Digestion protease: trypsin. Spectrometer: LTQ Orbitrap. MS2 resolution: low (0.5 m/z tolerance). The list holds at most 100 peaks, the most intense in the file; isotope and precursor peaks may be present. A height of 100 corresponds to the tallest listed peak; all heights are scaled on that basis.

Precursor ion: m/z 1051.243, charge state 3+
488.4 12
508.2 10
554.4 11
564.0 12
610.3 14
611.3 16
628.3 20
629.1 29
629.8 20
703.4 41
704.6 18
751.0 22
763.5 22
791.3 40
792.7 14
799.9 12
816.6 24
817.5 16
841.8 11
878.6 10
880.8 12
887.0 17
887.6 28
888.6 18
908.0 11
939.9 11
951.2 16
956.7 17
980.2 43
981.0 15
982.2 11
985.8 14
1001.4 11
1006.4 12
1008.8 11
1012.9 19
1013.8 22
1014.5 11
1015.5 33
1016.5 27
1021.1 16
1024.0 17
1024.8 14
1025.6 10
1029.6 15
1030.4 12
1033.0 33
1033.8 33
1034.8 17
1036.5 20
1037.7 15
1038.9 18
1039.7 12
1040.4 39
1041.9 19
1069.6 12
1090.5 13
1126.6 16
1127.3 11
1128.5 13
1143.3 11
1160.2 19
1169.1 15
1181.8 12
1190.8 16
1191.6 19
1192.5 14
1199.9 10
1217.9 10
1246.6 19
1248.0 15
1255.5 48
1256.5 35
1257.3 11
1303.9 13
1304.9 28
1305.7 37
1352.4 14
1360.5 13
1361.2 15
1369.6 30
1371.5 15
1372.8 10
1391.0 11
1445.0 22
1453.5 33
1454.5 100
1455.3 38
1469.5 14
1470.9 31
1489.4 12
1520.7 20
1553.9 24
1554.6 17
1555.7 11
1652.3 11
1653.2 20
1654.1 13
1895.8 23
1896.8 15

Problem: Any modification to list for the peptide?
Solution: No, none to report.

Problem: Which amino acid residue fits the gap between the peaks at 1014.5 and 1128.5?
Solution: Taking the difference yields 114.0, in agreement with asparagine (N), residue mass 114.0.

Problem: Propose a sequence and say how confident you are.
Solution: ITSLEVENQNLRGVVQDLQQAISKLEAR (confidence 99%)

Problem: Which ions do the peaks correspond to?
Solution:
y6: 703.4
y7: 816.6
y8: 887.6
y9: 1015.5
y14^2: 799.9
y21^2: 1190.8
y22^2: 1255.5
y23^2: 1304.9
y26^2: 1469.5
y26^3: 980.2
y27^3: 1013.8
b9: 1014.5
b10: 1128.5
b14: 1553.9
b17: 1895.8
b26^2: 1453.5
b27^2: 1489.4
y10-NH3: 1126.6
y19^2 or b19^2: 1069.6
y24^2 or a12: 1369.6
y7+i: 817.5
y8+i: 888.6
y9+i: 1016.5
b17+i: 1896.8

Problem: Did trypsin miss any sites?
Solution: 2: after R12 and K24.

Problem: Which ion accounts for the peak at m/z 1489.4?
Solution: Peak at m/z 1489.4, assigned b27^2: the first 27 residues (ITSLEVENQNLRGVVQDLQQAISKLEA), charge 2+.

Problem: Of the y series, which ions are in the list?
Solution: y6, y7, y8, y9, y14, y21, y22, y23, y26 and y27.

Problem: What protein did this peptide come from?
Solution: Elongation factor 1-delta (Eef1d, P57776), residues 84 to 111.